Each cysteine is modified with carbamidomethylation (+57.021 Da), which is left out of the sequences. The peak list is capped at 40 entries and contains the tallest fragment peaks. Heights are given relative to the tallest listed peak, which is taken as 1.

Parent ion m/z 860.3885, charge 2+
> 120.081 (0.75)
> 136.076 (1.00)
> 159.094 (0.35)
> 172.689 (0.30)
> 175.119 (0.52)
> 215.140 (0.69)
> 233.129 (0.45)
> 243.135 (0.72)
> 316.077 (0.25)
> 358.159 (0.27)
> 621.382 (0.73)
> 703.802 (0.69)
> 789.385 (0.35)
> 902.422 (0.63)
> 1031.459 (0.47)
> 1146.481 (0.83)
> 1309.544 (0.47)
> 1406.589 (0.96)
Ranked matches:
* ELAPYDENW[Oxidation]FYTR (more likely than not)
Peak annotations:
> 120.081 (0.75) [Imm-F]
> 136.076 (1.00) [Imm-Y]
> 159.094 (0.35) [Imm-W]
> 172.689 (0.30) [?]
> 175.119 (0.52) [y1]
> 215.140 (0.69) [a2]
> 233.129 (0.45) [?]
> 243.135 (0.72) [b2]
> 316.077 (0.25) [?]
> 358.159 (0.27) [?]
> 621.382 (0.73) [?]
> 703.802 (0.69) [y10^2]
> 789.385 (0.35) [?]
> 902.422 (0.63) [y6]
> 1031.459 (0.47) [y7]
> 1146.481 (0.83) [y8]
> 1309.544 (0.47) [y9]
> 1406.589 (0.96) [y10]

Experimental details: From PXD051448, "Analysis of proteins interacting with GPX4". The sample derives from Homo sapiens. The sample: strain: A375; material: cell lysate; genotype: overexpression of Flag-GPX4; extract: anti-Flag immunoprecipitation. Proteins were cut into peptides with trypsin. Peptides were fragmented with HCD and the spectra were recorded on LTQ Orbitrap.